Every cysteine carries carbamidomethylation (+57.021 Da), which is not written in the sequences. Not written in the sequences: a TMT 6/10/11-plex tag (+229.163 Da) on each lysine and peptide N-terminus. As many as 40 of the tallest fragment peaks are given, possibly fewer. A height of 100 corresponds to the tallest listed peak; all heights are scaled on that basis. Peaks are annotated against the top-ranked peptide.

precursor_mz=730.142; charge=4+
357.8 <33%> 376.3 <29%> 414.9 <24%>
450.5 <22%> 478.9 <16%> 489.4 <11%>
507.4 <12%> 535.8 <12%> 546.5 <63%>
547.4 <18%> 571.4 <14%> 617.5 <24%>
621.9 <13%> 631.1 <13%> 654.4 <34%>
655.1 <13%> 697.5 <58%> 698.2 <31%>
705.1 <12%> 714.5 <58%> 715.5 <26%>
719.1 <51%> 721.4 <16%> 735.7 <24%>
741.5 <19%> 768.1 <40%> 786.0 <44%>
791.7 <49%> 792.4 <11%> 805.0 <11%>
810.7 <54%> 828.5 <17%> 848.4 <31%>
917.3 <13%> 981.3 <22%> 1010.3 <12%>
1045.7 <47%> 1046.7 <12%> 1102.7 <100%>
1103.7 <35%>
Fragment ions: {"y1": 376.3, "y2": 489.4, "y3": 546.5, "y4": 617.5, "y5": 714.5, "y5++": 357.8, "y14++": 741.5, "y21++": 1010.3, "y23+++": 721.4, "y26+++": 792.4, "b8++": 450.5, "b9++": 478.9, "b10++": 507.4, "b11++": 535.8, "b12++": 571.4, "b13++": 621.9, "b15++": 719.1, "b20++": 917.3, "b22++": 981.3, "b24++": 1102.7, "b24+++": 735.7, "b26+++": 791.7, "b28+++": 848.4, "b7++ or y6++": 414.9, "y6 or b7": 828.5, "y22++ or b23++": 1045.7, "y3 isotope": 547.4, "y5 isotope": 715.5}
Peptide: RASAAAAAGGGATGHPGGGQGAENPAGLK, confident, 99%
Mods: only the fixed ones
Monoisotopic mass: 2916.5320 Da
Cleavages seen: 16 of 28
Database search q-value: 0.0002
Taxon: Homo sapiens

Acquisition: Derived from Homo sapiens. On-bead tryptic digestion of proximity-labeled proteins, TMT 11-plex labeling, high-pH reversed-phase fractionation into eight fractions; nanoLC C18 50 cm, Orbitrap Fusion with multinotch SPS-MS3 quantitation. The enzyme used for digestion was trypsin. The measurements used Orbitrap Fusion as the mass spectrometer and CID for fragmentation. Fragments were measured at unit resolution, so match them within 0.5 m/z.